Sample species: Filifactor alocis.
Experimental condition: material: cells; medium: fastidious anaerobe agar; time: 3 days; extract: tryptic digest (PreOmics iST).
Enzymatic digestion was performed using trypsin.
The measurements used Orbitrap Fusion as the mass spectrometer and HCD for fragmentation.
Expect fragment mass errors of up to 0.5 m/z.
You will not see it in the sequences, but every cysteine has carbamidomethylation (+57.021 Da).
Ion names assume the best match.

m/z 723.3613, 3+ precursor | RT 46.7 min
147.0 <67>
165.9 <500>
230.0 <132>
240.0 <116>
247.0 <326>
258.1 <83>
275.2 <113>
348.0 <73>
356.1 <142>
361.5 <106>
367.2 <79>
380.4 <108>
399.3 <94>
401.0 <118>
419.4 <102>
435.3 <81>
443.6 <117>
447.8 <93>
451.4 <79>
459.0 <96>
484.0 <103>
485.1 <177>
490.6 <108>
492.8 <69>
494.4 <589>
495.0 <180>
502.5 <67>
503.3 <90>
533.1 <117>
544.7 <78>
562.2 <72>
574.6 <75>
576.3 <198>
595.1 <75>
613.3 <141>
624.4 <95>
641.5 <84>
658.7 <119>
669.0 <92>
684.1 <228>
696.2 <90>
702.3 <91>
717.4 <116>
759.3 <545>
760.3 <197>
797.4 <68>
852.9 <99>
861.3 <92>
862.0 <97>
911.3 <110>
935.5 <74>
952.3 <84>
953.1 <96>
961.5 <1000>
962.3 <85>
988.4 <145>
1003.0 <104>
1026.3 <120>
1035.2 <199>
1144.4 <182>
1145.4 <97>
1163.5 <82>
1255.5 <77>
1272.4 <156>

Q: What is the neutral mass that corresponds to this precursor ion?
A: 2167.062 Da [(m/z − 1.00728) × 3].

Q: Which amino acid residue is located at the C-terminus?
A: Glutamine [Q].

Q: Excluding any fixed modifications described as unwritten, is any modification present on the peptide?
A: Yes, list oxidation on M2.

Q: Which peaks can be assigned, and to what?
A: 147.0 [y1], 275.2 [y2], 533.1 [y4], 759.3 [y6], 988.4 [y8], 544.7 [y9 2+], 1144.4 [y10], 1272.4 [y11], 861.3 [y15 2+], 574.6 [y15 3+], 911.3 [y16 2+], 961.5 [y17 2+], 1035.2 [y18 2+], 247.0 [b2], 348.0 [b3], 797.4 [b7], 399.3 [b7 2+], 1255.5 [y11-NH3], 696.2 [b13-H2O 2+], 641.5 [b12 2+ or y17 3+], 717.4 [precursor-H2O 3+], 760.3 [y6 iso1], 1145.4 [y10 iso1]

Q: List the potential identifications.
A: VM[Oxidation]TVNVHVQGVTQPEEEKQ
Match probability: 99%

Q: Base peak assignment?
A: m/z 961.5 is assigned as y17 2+, that is, the last 17 residues (TVNVHVQGVTQPEEEKQ), charge 2+.